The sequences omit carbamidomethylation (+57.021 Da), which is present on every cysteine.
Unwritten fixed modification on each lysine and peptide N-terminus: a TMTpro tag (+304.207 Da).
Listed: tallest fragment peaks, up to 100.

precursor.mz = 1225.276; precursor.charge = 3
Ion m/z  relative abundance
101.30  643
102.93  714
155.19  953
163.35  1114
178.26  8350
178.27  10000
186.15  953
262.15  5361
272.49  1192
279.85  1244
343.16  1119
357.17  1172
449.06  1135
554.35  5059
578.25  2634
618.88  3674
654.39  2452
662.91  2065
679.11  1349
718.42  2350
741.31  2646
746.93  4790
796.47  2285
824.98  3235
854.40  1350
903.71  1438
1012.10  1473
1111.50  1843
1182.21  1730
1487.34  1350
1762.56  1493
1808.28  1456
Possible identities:
* KAALDEAQGVGLDSTGYYDQEIYGGSDSR - 0.90
Theoretical neutral mass: 3672.8041 Da
Matched intensity: 48%
Taxon: Mus musculus
Measured neutral mass: 3672.806 Da
Annotation: y_2 at 262.15; b_5++ at 554.35; y_6 at 578.25; b_6++ at 618.88; b_7++ at 654.39; b_8++ at 718.42; y_7 at 741.31; b_9++ at 746.93; b_10++ at 796.47; b_11++ at 824.98; y_8 at 854.40; y_10 at 1111.50

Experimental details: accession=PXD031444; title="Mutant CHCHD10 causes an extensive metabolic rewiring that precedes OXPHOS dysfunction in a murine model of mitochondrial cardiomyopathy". Sample from Mus musculus. Experimental condition: material: heart. Digested with trypsin. Peptides were fragmented with HCD and the spectra were recorded on Orbitrap Fusion Lumos.